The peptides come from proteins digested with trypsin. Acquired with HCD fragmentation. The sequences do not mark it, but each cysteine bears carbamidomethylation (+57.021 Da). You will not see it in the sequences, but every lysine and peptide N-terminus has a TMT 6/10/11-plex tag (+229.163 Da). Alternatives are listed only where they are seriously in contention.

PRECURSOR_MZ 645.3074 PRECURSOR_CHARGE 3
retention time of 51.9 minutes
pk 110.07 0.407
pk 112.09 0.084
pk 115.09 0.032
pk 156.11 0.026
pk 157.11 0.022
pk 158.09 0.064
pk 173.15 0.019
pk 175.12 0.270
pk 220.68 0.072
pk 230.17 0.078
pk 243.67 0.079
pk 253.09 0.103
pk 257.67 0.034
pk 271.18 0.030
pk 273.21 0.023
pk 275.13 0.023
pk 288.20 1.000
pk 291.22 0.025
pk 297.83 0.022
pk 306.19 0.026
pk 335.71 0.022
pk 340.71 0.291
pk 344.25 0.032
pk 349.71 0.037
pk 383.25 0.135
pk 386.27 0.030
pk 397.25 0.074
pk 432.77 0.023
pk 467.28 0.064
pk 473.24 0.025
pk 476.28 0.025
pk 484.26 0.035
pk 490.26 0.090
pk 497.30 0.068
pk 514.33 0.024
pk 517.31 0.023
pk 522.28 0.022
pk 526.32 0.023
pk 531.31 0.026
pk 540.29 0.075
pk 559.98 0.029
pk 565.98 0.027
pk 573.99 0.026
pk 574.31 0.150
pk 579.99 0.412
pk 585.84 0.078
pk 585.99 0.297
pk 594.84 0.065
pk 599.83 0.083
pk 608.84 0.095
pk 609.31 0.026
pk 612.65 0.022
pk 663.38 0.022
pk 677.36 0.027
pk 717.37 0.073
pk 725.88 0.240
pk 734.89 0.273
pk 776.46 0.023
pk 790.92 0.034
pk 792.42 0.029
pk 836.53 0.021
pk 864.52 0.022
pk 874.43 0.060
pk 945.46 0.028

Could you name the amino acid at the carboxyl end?
Arginine, written R.

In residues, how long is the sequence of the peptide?
13 residues in total.

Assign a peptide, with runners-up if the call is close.
- RQPS[Phospho]IAS[Phospho]QHHDIR (0.99)

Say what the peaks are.
110.07 → Imm-H
112.09 → Imm-R-NH3
157.11 → y1-H2O
158.09 → y1-NH3
175.12 → y1
230.17 → tag ion
253.09 → int(HD)
257.67 → b2++
271.18 → y2-NH3
275.13 → int(HH)
288.20 → y2
306.19 → b3++
340.71 → b4-H3PO4++
386.27 → b1
397.25 → b5-H3PO4++
432.77 → b6-H3PO4++
473.24 → b6-NH3++
497.30 → b2-NH3
514.33 → b2
522.28 → y4-H2O
540.29 → y4
864.52 → b6-H3PO4

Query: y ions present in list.
y1, y2 and y4.